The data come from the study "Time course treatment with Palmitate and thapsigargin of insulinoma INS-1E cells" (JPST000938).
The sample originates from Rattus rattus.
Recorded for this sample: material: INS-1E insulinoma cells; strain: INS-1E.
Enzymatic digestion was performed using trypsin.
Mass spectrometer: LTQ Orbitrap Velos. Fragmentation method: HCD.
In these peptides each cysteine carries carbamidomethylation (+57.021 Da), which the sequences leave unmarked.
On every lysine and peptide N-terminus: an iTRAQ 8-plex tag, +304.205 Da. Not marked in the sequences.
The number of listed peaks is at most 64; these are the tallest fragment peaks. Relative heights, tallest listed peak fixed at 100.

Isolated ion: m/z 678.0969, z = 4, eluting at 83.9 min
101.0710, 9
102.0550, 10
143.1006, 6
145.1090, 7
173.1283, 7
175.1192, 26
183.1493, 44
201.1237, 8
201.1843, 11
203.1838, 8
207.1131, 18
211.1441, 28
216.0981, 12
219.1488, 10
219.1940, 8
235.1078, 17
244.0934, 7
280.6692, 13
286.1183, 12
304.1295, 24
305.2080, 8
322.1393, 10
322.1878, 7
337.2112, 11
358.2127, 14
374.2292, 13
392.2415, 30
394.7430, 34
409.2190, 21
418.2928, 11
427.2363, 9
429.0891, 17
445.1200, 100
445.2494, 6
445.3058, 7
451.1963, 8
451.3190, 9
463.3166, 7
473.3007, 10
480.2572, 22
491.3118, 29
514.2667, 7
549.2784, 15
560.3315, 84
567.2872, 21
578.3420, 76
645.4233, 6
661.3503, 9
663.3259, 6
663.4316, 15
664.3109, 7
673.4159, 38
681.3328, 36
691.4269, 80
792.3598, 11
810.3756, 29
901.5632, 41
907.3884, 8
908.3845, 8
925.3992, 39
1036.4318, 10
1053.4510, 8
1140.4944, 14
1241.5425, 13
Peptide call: SVSLPIFSSFVTSQDENSASFR
Posterior probability: 99%
Modifications: only the fixed ones; Theoretical neutral mass: 2708.3600 Da; Error: -0.6 ppm; Intensity explained: 75%; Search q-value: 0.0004; Observed mass: 2708.358 Da
Identified fragments: 560.3315 is b3-18, 691.4269 is b4, 578.3420 is b3, 183.1493 is int LP-28, 901.5632 is b6, 925.3992 is y8, 673.4159 is b4-18, 681.3328 is y6, 392.2415 is b1, 491.3118 is b2, 810.3756 is y7, 211.1441 is int LP, 175.1192 is y1, 304.1295 is int FSS-18, 480.2572 is y4, 567.2872 is y5, 409.2190 is y3, 207.1131 is int FS-28, 235.1078 is int FS, 663.4316 is a4, 549.2784 is y5-18, 358.2127 is int PIF, 1140.4944 is y10, 1241.5425 is y11, 216.0981 is int SQ, 792.3598 is y7-18, 1036.4318 is y9-17, 473.3007 is b2-18, 322.1393 is int FSS, 102.0550 is imm(E), 101.0710 is imm(Q), 305.2080 is whole tag, 908.3845 is y8-17, 1053.4510 is y9, 907.3884 is y8-18, 201.1237 is int SL, 322.1878 is y2, 244.0934 is int QD, 664.3109 is y6-17, 173.1283 is int SL-28, 463.3166 is a2, 663.3259 is y6-18, 445.2494 is int PIFS